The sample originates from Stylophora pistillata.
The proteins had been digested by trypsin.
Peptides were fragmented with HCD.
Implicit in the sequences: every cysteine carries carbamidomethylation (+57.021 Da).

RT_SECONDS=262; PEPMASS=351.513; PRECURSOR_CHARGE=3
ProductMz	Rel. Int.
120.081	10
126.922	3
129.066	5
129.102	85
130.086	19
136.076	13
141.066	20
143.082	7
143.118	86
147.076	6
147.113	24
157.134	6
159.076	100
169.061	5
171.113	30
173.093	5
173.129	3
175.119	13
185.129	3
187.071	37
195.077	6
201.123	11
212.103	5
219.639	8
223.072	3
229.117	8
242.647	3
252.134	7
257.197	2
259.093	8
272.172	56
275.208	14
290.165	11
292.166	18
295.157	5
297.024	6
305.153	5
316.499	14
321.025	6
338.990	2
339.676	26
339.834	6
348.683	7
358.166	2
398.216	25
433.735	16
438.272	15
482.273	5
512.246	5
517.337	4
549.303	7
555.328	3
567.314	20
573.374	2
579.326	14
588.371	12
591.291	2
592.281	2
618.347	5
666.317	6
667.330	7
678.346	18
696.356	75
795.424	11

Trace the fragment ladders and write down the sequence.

The neutral mass calculated from the precursor m/z 351.513 and charge 3+ is 1051.517 Da.

The y series goes from the C-terminus, and its starting value is water plus a proton (19.018):
y1 147.113: +128.095 = K
y2 275.208: +128.095 = K
y3 438.272: +163.064 = Y
y4 567.314: +129.042 = E
y5 696.356: +129.042 = E
y6 795.424: +99.068 = V
The last y ion falls 257.10 short of MH+, which corresponds to a gap that fits A + W, or C(+57.02) + P, or E + Q (order open)

Sequence with mass gaps: [257.10 Da]VEEYKK.

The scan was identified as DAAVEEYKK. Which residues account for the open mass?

- DAA: calculated 257.101, observed 257.10
The whole peptide comes to 1051.519 Da, against 1051.517 measured.

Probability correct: 99%
Fragment assignments:
- 159.076: a2
- 143.118: AV-CO internal
- 129.102: y1-H2O
- 696.356: y5
- 187.071: b2
- 171.113: AV internal
- 339.676: y5-H2O^2
- 398.216: y6^2
- 147.113: y1
- 567.314: y4
- 130.086: y1-NH3
- 292.166: YK internal
- 678.346: y5-H2O
- 433.735: y7^2
- 438.272: y3
- 275.208: y2
- 136.076: Imm-Y
- 201.123: VE-CO internal
- 795.424: y6
- 219.639: y3^2
- 229.117: VE internal
- 259.093: EE internal
- 143.082: AA internal
- 549.303: y4-H2O
- 348.683: y5^2
- 169.061: b2-H2O
- 257.197: y2-H2O